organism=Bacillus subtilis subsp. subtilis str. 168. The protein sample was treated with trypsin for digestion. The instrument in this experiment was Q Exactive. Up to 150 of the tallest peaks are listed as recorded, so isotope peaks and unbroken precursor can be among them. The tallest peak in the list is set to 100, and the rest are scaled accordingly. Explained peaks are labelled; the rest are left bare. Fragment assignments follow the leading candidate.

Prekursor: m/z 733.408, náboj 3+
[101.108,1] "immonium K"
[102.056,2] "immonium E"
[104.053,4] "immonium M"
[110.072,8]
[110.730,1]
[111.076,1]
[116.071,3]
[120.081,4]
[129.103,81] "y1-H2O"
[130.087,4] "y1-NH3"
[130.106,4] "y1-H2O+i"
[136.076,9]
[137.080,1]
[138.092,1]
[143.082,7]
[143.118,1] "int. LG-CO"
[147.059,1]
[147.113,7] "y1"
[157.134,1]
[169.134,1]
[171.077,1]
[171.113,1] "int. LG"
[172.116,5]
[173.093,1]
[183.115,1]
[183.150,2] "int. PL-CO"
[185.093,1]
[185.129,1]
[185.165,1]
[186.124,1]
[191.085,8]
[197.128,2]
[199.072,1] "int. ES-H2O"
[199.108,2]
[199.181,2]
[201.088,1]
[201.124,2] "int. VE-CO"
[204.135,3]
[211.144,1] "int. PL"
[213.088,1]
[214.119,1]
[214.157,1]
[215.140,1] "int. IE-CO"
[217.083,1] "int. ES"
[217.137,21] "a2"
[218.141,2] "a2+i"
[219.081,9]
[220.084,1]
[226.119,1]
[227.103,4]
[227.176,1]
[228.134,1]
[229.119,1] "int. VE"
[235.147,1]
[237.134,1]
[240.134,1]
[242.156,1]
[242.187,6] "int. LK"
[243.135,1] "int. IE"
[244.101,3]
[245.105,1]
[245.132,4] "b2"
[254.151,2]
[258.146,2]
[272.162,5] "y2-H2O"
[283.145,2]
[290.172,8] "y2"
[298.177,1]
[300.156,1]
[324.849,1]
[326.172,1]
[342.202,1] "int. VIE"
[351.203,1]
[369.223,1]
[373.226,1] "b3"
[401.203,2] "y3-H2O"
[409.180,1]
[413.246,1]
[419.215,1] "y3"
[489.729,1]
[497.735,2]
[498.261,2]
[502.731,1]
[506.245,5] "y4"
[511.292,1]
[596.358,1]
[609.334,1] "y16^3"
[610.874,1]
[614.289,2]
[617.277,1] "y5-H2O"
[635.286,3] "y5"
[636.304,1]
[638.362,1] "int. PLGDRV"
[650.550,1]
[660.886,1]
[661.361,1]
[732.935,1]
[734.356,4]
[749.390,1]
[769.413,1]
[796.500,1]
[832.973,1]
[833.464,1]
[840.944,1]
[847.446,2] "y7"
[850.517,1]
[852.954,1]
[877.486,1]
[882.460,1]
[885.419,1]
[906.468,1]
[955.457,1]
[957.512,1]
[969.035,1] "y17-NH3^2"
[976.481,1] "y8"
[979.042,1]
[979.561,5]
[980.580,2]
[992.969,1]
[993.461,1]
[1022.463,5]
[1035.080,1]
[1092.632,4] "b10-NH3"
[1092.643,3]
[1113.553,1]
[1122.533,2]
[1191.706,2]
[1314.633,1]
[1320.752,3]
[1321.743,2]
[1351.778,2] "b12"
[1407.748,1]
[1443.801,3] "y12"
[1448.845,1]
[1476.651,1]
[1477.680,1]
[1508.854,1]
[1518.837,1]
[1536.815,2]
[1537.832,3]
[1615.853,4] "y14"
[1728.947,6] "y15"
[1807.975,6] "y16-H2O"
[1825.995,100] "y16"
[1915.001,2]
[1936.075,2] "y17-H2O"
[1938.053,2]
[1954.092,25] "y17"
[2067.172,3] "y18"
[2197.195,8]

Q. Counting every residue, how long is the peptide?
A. 19 amino acid residues.

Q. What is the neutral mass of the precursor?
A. A neutral mass of 2197.202 Da follows from (m/z − 1.00728) × 3.

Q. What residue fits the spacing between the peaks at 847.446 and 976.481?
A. Here the gap is 129.035, a match for glutamate (E) with its residue mass of 129.043.

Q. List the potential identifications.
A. MLKPLGDRVVIELVESEE[+14.0157]K
P(correct): 0.85